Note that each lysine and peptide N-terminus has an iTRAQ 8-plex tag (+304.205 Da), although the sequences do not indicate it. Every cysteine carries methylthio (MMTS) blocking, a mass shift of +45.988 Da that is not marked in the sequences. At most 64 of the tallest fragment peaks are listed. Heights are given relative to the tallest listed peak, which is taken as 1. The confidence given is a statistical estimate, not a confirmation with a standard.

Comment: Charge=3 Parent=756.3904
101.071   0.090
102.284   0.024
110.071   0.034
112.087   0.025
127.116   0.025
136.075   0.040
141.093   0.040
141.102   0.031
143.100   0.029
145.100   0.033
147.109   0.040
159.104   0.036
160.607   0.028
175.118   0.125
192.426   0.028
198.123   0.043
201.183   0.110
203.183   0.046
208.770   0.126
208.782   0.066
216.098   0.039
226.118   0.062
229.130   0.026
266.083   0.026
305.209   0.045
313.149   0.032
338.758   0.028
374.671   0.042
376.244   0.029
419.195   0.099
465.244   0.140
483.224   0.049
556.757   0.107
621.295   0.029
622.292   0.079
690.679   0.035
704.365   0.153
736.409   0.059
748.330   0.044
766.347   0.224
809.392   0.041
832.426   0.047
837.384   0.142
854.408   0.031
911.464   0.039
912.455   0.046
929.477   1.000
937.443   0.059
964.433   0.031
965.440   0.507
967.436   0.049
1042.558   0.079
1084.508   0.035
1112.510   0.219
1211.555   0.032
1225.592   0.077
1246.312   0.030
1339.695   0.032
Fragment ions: imm. Q 101.071; imm. R-NH3 112.087; y1 175.118; int(PQ-CO) 198.123; int(QS) 216.098; int(PQ) 226.118; y2-NH3 229.130; tag ion 305.209; int(PQS) 313.149; y9++ 465.244; b3 622.292; y7 704.365; b5-H2O 748.330; b5 766.347; a6 809.392; y8 832.426; b6 837.384; y9-H2O 911.464; y9-NH3 912.455; y9 929.477; a7 937.443; b7 965.440; y10 1042.558; a8 1084.508; b8 1112.510; b9 1225.592
Plausible peptides:
#1 SDDSGAQFLIPQSQSGVAR, probability 99%
Modified residues: only the fixed ones
Elemental formula: C89[13C]7H155N28[15N]O34
Theoretical neutral mass: 2266.1496 Da
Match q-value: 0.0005
Residues whose order the peaks leave open: S1-D3, S4-G5, S13-A18

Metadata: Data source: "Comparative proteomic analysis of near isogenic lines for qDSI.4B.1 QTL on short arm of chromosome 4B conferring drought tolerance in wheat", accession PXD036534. Species sampled: Triticum aestivum. Conditions of this sample: strain: near-isogenic line pair qDSI.4B.1-8; material: flag leaf; time: 7 days after anthesis; fraction: 8. The sample was digested using trypsin. Instrument used: Q Exactive HF.